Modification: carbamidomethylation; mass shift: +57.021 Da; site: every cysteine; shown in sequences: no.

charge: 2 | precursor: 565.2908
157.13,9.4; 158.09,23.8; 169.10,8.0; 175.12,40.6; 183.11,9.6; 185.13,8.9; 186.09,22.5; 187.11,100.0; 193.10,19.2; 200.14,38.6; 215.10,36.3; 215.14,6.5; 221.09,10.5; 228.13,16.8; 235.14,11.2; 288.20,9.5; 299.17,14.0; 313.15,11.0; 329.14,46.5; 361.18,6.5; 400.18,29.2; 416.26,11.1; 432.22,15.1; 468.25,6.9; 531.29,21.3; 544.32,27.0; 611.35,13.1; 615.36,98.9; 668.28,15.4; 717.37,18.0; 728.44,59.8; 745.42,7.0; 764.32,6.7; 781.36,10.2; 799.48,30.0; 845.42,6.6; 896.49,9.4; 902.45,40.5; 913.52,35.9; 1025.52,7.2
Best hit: NLGQWVAGER
Estimated probability: 99%
Formula: C49H76N16O15; Error: -0.5 ppm; Intensity explained: 26%; Bonds covered: 7 of 9; Protein: aspartate transaminase (SPO2144, Q5LRI4); Location: 283-292; Species: Ruegeria pomeroyi; Observed mass: 1128.567 Da
Peaks accounted for: y1-NH3 = 158.09; y1 = 175.12; a2 = 200.14; b2 = 228.13; internal LGQ = 299.17; y3 = 361.18; y4 = 432.22; y5 = 531.29; y6 = 717.37; y7 = 845.42; y8 = 902.45
Likely interfering peptide: DVNALAQQLR [z=2] - b2 = 215.10; y2 = 288.20; b3 = 329.14; b4 = 400.18; y3 = 416.26; y4 = 544.32; y5 = 615.36; y6 = 728.44; y7 = 799.48; y8 = 913.52

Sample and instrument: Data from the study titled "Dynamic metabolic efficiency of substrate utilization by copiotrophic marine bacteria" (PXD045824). The study covers Alteromonas macleodii and Ruegeria pomeroyi DSS-3. Sample details: strain: DSS-3; material: cells; medium: acetate. Cleaved with trypsin. Acquisition instrument: Orbitrap Fusion.